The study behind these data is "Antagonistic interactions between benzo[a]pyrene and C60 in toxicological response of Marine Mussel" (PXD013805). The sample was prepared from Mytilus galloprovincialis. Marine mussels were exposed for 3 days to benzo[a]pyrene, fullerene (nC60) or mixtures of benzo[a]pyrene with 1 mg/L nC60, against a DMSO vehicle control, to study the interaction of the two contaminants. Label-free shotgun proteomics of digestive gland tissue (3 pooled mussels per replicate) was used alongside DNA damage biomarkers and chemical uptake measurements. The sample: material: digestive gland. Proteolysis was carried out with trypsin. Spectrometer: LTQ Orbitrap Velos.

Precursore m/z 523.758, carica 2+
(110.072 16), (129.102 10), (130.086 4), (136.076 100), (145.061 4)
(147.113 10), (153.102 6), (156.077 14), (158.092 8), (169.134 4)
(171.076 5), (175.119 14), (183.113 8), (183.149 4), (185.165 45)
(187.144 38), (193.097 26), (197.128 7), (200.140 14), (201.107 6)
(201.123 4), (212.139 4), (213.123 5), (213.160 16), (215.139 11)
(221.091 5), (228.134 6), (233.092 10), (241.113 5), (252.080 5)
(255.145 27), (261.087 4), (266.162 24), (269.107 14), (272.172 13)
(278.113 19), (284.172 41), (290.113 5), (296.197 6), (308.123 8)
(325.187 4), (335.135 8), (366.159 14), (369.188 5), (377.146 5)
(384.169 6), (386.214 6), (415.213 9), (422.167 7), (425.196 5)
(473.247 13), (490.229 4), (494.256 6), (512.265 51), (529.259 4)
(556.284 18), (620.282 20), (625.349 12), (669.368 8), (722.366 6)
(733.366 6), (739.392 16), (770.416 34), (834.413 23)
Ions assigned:
mz,ion
147.113,y1
284.172,y2
415.213,y3
512.265,y4
625.349,y5
739.392,y6
145.061,b2
308.123,b3
422.167,b4
129.102,y1-18
130.086,y1-17
266.162,y2-18
494.256,y4-18
722.366,y6-17
290.113,b3-18
325.187,int. NLP
335.135,int. GYN
366.159,int. PMH
110.072,immonium H
136.076,immonium Y
Best match: SGYNLPMHK
Confidence: confident, 99%
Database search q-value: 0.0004 | From protein: Large subunit ribosomal protein L4e (MGAL_10B017633, A0A8B6BT14) | Protein positions: 643-651 | Species: Mytilus galloprovincialis | Observed mass: 1045.501 Da